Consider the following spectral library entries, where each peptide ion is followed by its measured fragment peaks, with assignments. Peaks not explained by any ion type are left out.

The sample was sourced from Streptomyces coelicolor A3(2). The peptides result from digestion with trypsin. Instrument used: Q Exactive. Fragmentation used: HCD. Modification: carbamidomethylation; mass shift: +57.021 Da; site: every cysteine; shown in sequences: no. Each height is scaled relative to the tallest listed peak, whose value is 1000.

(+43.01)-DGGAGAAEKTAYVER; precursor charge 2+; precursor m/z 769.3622
MZ:136.075; y:218; id:imm(Y)
MZ:159.039; y:235; id:b1
MZ:175.117; y:1000; id:y1
MZ:183.075; y:658; id:int. AE-H2O
MZ:198.050; y:296; id:b2-H2O
MZ:200.101; y:755; id:int. AGA
MZ:201.085; y:240; id:int. AE
MZ:216.060; y:454; id:b2
MZ:255.070; y:306; id:b3-H2O
MZ:273.080; y:745; id:b3
MZ:304.160; y:213; id:y2
MZ:326.106; y:216; id:b4-H2O
MZ:344.118; y:406; id:b4
MZ:401.137; y:494; id:b5
MZ:566.289; y:270; id:y4
MZ:597.805; y:199; id:y11 2+
MZ:637.325; y:366; id:y5
MZ:690.344; y:399; id:y14 2+
MZ:738.372; y:874; id:y6
MZ:760.844; y:208; id:p-NH3 2+
MZ:866.469; y:649; id:y7
MZ:995.510; y:517; id:y8
MZ:1066.545; y:830; id:y9
MZ:1194.604; y:436; id:y11
Estimated probability: 90%

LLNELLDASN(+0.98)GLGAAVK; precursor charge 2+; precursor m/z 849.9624
MZ:129.102; y:466; id:y1-H2O
MZ:130.085; y:100; id:y1-NH3
MZ:147.112; y:242; id:y1
MZ:199.179; y:759; id:a2
MZ:200.101; y:80; id:int. GAA
MZ:216.096; y:272; id:int. NE-CO
MZ:226.080; y:382; id:int. NE-H2O
MZ:227.174; y:517; id:b2
MZ:228.132; y:208; id:int. LN
MZ:244.091; y:777; id:int. NE
MZ:246.179; y:250; id:y2
MZ:317.215; y:236; id:y3
MZ:339.164; y:251; id:int. LNE-H2O
MZ:341.216; y:418; id:b3
MZ:357.174; y:1000; id:int. LNE
MZ:442.262; y:83; id:a4
MZ:445.273; y:281; id:y5
MZ:453.230; y:283; id:b4-NH3
MZ:470.259; y:740; id:b4
MZ:583.341; y:80; id:b5
MZ:615.378; y:827; id:y7
MZ:730.404; y:375; id:y8
MZ:817.439; y:492; id:y9
MZ:888.473; y:427; id:y10
MZ:1003.500; y:676; id:y11
MZ:1116.583; y:716; id:y12
MZ:1229.659; y:86; id:y13
Estimated probability: 99%